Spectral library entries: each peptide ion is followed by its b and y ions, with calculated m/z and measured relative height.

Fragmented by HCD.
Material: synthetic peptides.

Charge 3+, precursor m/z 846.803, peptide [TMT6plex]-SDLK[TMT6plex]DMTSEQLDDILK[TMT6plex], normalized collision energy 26
376.276 / 60 <y1>
432.229 / 40 <b2>
489.360 / 40 <y2>
509.303 / 100 <b5++>
602.444 / 40 <y3>
717.471 / 40 <y4>
733.384 / 40 <b9++>
797.413 / 60 <b10++>
832.498 / 40 <y5>
853.955 / 60 <b11++>
911.469 / 40 <b12++>
968.982 / 60 <b13++>
1025.524 / 20 <b14++>

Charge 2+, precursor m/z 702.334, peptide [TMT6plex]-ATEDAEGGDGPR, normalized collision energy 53
175.119 / 54 <y1>
272.172 / 10 <y2>
301.207 / 27 <b1>
329.193 / 100 <y3>
402.255 / 9 <b2>
444.220 / 1 <y4>
531.298 / 9 <b3>
558.263 / 6 <y6>
646.325 / 40 <b4>
717.362 / 6 <b5>
758.343 / 5 <y8>
846.404 / 2 <b6>
873.370 / 1 <y9>

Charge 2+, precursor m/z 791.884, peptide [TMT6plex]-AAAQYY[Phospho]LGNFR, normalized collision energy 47
175.119 / 70 <y1>
301.207 / 100 <b1>
322.187 / 25 <y2>
372.244 / 75 <b2>
436.230 / 9 <y3>
443.282 / 65 <b3>
493.252 / 15 <y4>
571.340 / 90 <b4>
606.336 / 9 <y5>
734.403 / 32 <b5>
977.433 / 6 <b6>
1012.429 / 2 <y7>
1211.525 / 1 <y9>

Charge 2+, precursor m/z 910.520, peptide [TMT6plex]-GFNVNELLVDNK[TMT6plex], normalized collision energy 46
287.192 / 70 <b1>
376.276 / 25 <y1>
434.260 / 51 <b2>
490.319 / 43 <y2>
548.303 / 100 <b3>
605.346 / 12 <y3>
647.371 / 26 <b4>
704.414 / 6 <y4>
761.414 / 37 <b5>
817.498 / 3 <y5>
890.457 / 36 <b6>
930.582 / 1 <y6>
1003.541 / 9 <b7>
1116.625 / 2 <b8>

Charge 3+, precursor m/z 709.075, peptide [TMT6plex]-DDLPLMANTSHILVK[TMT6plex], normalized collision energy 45
345.197 / 11 <b1>
376.276 / 66 <y1>
460.224 / 100 <b2>
463.305 / 1 <y6++>
475.344 / 41 <y2>
573.308 / 95 <b3>
588.428 / 55 <y3>
670.361 / 27 <b4>
701.512 / 21 <y4>
783.445 / 82 <b5>
838.571 / 3 <y5>
914.485 / 24 <b6>
925.603 / 2 <y6>
985.523 / 12 <b7>
1099.566 / 5 <b8>
1200.613 / 2 <b9>
1287.645 / 2 <b10>

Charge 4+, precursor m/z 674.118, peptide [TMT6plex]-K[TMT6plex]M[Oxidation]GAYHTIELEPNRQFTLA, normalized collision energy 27
203.139 / 27 <y2>
421.902 / 38 <b7+++>
459.597 / 15 <b8+++>
473.759 / 27 <y8++>
502.611 / 100 <b9+++>
540.306 / 58 <b10+++>
581.826 / 23 <b6++>
583.320 / 100 <b11+++>
632.350 / 19 <b7++>
748.405 / 12 <b15+++>
753.413 / 23 <b9++>
797.428 / 38 <b16+++>
809.955 / 12 <b10++>
831.110 / 77 <b17+++>
874.476 / 23 <b11++>
946.510 / 81 <y8>
1075.553 / 12 <y9>
1188.637 / 8 <y10>

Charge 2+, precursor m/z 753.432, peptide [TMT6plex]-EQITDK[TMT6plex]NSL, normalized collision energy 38
359.213 / 100 <b1>
487.271 / 87 <b2>
587.348 / 21 <b6++>
600.355 / 40 <b3>
644.369 / 32 <b7++>
687.885 / 19 <b8++>
690.435 / 92 <y4>
701.403 / 21 <b4>
805.462 / 16 <y5>
816.430 / 81 <b5>
906.509 / 32 <y6>
1019.593 / 19 <y7>
1147.652 / 15 <y8>

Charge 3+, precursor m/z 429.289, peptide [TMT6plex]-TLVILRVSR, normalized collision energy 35
175.119 / 76 <y1>
262.151 / 16 <y2>
315.706 / 8 <y5++>
331.218 / 21 <b1>
361.219 / 30 <y3>
372.248 / 5 <y6++>
421.782 / 12 <y7++>
444.302 / 99 <b2>
463.323 / 21 <b6++>
478.324 / 16 <y8++>
543.370 / 100 <b3>
556.374 / 13 <b8++>
630.405 / 4 <y5>
656.454 / 30 <b4>
743.489 / 5 <y6>
769.539 / 4 <b5>
842.557 / 4 <y7>

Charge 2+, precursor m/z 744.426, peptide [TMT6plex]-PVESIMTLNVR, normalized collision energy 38
175.119 / 100 <y1>
274.187 / 16 <y2>
327.223 / 3 <b1>
388.230 / 14 <y3>
426.291 / 44 <b2>
467.263 / 5 <y8++>
501.314 / 12 <y4>
555.334 / 49 <b3>
602.362 / 16 <y5>
642.366 / 48 <b4>
733.403 / 22 <y6>
755.450 / 69 <b5>
846.487 / 15 <y7>
886.491 / 42 <b6>
933.519 / 48 <y8>
987.538 / 41 <b7>
1062.561 / 31 <y9>
1100.622 / 9 <b8>
1161.630 / 18 <y10>
1214.665 / 19 <b9>

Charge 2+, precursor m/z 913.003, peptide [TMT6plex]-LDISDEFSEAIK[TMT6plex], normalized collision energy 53
343.254 / 26 <b1>
376.276 / 18 <y1>
458.281 / 100 <b2>
489.360 / 5 <y2>
560.397 / 3 <y3>
571.365 / 8 <b3>
658.397 / 5 <b4>
773.424 / 21 <b5>
902.467 / 7 <b6>
1049.535 / 1 <b7>

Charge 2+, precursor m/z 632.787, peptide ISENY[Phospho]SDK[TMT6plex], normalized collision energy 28
201.123 / 13 <b2>
376.276 / 33 <y1>
444.209 / 8 <b4>
468.207 / 46 <y5++>
491.303 / 30 <y2>
532.729 / 62 <y6++>
576.245 / 100 <y7++>
578.335 / 90 <y3>
687.239 / 23 <b5>
821.364 / 33 <y4>
935.407 / 36 <y5>
1151.482 / 8 <y7>